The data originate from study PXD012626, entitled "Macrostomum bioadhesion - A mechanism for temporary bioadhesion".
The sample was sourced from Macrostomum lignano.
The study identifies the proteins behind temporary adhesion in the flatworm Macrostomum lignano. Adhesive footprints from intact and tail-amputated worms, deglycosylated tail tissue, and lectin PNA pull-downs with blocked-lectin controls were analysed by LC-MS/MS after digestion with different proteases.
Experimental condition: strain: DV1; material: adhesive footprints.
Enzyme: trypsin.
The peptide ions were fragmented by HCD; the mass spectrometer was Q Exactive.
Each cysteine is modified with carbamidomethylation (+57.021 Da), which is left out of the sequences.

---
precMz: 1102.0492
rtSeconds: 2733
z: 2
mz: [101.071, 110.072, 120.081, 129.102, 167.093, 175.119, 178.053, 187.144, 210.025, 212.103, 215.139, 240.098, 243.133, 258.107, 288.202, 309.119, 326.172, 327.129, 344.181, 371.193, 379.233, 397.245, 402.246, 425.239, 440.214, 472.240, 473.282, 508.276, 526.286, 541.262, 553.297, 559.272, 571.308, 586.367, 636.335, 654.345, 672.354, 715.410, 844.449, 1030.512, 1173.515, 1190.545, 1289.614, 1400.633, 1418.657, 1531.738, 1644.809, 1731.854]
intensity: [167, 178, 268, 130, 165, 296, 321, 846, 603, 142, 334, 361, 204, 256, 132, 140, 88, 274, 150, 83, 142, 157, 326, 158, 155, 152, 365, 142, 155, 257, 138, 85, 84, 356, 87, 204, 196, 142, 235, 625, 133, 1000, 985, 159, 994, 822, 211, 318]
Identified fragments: 175.119 -> y1 | 288.202 -> y2 | 402.246 -> y3 | 473.282 -> y4 | 586.367 -> y5 | 715.410 -> y6 | 844.449 -> y7 | 1030.512 -> y9 | 1190.545 -> y10 | 1289.614 -> y11 | 1418.657 -> y12 | 1531.738 -> y13 | 1644.809 -> y14 | 1731.854 -> y15 | 215.139 -> b2 | 344.181 -> b3 | 472.240 -> b4 | 559.272 -> b5 | 672.354 -> b6 | 1173.515 -> y10-NH3 | 1400.633 -> y12-H2O | 326.172 -> b3-H2O | 541.262 -> b5-H2O | 654.345 -> b6-H2O | 187.144 -> a2 | 240.098 -> internal EQ-H2O | 243.133 -> internal IE | 258.107 -> internal EQ | 371.193 -> internal IEQ | 101.071 -> immonium Q
Peptide: TIEQSLLEVCGEEELANLR
ID confidence: 99%
Runners-up: none in contention
Modified residues: only the fixed ones; Monoisotopic mass: 2202.0838 Da; Precursor mass error: +0.0 ppm; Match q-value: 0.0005; Neutral mass: 2202.084 Da